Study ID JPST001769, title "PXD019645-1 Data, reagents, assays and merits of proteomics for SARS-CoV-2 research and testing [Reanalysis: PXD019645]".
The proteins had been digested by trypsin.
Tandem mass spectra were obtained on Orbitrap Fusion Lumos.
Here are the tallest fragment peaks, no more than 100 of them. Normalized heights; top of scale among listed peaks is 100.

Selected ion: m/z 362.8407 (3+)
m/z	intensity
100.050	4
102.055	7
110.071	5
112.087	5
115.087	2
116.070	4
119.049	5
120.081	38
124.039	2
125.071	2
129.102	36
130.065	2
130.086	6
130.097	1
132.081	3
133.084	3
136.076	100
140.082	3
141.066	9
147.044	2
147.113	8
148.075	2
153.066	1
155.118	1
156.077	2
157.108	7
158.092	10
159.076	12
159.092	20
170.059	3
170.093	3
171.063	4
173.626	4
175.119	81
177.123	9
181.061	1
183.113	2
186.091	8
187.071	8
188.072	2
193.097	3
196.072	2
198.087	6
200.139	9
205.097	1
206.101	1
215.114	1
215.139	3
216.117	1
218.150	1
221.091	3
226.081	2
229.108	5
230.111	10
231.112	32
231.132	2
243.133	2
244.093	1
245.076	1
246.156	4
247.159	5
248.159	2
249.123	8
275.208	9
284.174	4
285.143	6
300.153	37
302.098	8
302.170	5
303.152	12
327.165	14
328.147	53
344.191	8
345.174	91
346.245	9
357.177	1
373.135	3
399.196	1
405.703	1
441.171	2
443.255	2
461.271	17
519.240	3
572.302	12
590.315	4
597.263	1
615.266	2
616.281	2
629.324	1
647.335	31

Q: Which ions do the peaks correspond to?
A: 147.113 -> y1, 275.208 -> y2, 346.245 -> y3, 173.626 -> y3(2+), 461.271 -> y4, 590.315 -> y5, 647.335 -> y6, 405.703 -> y7(2+), 129.102 -> y1-H2O, 130.086 -> y1-NH3, 572.302 -> y5-H2O, 629.324 -> y6-H2O, 102.055 -> a1, 249.123 -> a2, 302.098 -> int. GED, 373.135 -> int. GEDA, 120.081 -> immonium F, 136.076 -> immonium Y

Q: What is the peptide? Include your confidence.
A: EFYGEDAKK 0.99

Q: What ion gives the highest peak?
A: You are looking at immonium Y at m/z 136.076, which corresponds to the immonium ion of tyrosine.

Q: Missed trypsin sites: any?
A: 1 altogether: after K8.

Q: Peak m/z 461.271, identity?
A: m/z 461.271 is due to y4, that is, the last 4 residues (DAKK), charge 1+.

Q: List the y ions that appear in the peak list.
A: y1, y2, y3, y4, y5, y6 and y7.